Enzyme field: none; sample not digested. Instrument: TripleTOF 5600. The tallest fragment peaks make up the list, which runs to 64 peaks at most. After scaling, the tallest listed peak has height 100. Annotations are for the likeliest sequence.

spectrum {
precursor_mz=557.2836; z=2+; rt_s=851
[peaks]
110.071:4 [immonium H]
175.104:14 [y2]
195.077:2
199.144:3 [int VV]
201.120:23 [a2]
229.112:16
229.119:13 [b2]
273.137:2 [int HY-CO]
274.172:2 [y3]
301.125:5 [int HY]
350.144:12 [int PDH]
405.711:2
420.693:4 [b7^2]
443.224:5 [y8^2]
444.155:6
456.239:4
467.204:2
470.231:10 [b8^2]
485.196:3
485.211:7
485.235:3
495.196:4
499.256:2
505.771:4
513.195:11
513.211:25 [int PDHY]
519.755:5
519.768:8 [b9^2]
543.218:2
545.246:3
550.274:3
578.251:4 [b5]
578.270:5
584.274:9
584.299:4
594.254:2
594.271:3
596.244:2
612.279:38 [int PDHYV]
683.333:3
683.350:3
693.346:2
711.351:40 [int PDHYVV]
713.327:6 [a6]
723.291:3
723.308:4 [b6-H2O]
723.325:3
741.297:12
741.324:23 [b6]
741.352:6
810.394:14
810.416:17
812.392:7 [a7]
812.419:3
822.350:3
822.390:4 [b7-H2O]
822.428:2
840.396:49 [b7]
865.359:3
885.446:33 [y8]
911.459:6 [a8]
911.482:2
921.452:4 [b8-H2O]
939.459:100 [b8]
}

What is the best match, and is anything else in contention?
- VEPDHYVVVG (confidence 99%)

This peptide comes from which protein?
Transferrin receptor protein 1 (TFRC, P02786), residues 397 to 406.